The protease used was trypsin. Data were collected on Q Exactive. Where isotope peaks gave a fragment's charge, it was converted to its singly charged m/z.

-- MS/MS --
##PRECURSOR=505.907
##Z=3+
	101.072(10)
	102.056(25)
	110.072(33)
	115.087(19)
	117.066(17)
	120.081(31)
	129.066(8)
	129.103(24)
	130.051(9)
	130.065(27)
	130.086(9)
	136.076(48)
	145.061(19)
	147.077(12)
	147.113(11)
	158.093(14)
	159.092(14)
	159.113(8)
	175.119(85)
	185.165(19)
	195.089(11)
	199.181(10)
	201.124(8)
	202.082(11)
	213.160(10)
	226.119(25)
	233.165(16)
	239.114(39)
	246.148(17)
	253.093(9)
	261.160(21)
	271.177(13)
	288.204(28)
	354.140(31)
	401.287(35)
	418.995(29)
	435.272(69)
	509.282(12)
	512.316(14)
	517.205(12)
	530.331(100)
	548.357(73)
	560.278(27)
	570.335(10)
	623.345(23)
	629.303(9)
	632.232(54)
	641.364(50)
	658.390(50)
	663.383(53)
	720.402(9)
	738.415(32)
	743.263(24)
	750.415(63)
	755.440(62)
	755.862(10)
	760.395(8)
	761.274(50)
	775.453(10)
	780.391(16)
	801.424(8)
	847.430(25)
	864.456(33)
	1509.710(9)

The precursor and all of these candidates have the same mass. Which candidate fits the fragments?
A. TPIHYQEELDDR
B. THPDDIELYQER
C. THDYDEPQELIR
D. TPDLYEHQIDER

C.

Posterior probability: 99%
Assignments:
  175.119 y1
  288.204 y2
  401.287 y3
  530.331 y4
  658.390 y5
  755.440 y6
  239.114 b2
  354.140 b3
  517.205 b4
  632.232 b5
  761.274 b6
  158.093 y1-NH3
  271.177 y2-NH3
  512.316 y4-H2O
  641.364 y5-NH3
  738.415 y6-NH3
  743.263 b6-H2O
  226.119 PQ internal
  253.093 HD internal
  101.072 imm Q
  102.056 imm E
  110.072 imm H
  136.076 imm Y